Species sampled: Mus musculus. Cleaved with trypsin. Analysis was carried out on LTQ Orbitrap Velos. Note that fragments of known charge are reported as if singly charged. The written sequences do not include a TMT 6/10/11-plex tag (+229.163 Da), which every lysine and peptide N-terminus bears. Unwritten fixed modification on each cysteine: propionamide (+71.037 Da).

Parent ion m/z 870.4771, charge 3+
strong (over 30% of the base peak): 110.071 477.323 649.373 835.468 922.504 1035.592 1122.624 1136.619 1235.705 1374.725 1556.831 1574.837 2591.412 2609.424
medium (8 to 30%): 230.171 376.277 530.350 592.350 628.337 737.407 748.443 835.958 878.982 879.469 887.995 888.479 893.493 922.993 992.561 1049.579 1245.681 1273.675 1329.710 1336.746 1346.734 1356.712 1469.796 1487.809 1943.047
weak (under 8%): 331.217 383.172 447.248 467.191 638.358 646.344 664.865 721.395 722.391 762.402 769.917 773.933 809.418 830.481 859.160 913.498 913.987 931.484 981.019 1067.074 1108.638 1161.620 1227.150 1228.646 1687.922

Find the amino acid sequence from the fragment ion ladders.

Converting the precursor at m/z 870.4771 (3+) to neutral mass gives 2608.409 Da.

y series, read from the C-terminus, beginning at water plus a proton (19.018):
y1 376.277: +357.259 = K(+229.16)
y2 477.323: +101.046 = T
y3 592.350: +115.027 = D
y4 649.373: +57.023 = G
y5 748.443: +99.070 = V
y6 835.468: +87.025 = S
y7 922.504: +87.036 = S
y8 1035.592: +113.088 = L/I
y9 1122.624: +87.032 = S
y10 1235.705: +113.081 = L/I
y11 1336.746: +101.041 = T
MH+ minus the last y ion: 1272.67 = a gap, left open

Series: b; read from: N-terminus; start: a proton (1.007):
b1 331.217: +330.210 = T with the terminal +229.16
b? 893.493: +562.276 = a gap, left open
b? 992.561: +99.068 = V
b? 1049.579: +57.018 = G
b? 1136.619: +87.040 = S
b? 1273.675: +137.056 = H
b? 1374.725: +101.050 = T
b? 1487.809: +113.084 = L/I
b? 1574.837: +87.028 = S
b? 1687.922: +113.085 = L/I

Sequence with mass gaps: T[562.276]VGSHTLSLSSVGDTK. Leu and Ile weigh the same, so both are written L.

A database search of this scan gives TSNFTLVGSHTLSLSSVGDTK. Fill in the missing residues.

The gap of 562.276 is SNFTL, calculated 562.275.
Whole peptide: calculated 2608.411 Da, measured 2608.409.

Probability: 99%
Peaks accounted for:
110.071  imm. H
230.171  whole tag
331.217  b1
376.277  y1
477.323  y2
592.350  y3
628.337  b10-H2O++
649.373  y4
737.407  y12++
748.443  y5
762.402  b5-H2O
835.468  y6
835.958  b14-NH3++
878.982  b15-H2O++
879.469  b15-NH3++
893.493  b6
922.504  y7
922.993  b16-NH3++
931.484  b16++
981.019  b17++
992.561  b7
1035.592  y8
1049.579  b8
1122.624  y9
1136.619  b9
1235.705  y10
1245.681  a10
1273.675  b10
1336.746  y11
1346.734  a11
1356.712  b11-H2O
1374.725  b11
1469.796  b12-H2O
1487.809  b12
1556.831  b13-H2O
1574.837  b13
1687.922  b14
1943.047  b17-H2O
2609.424  parent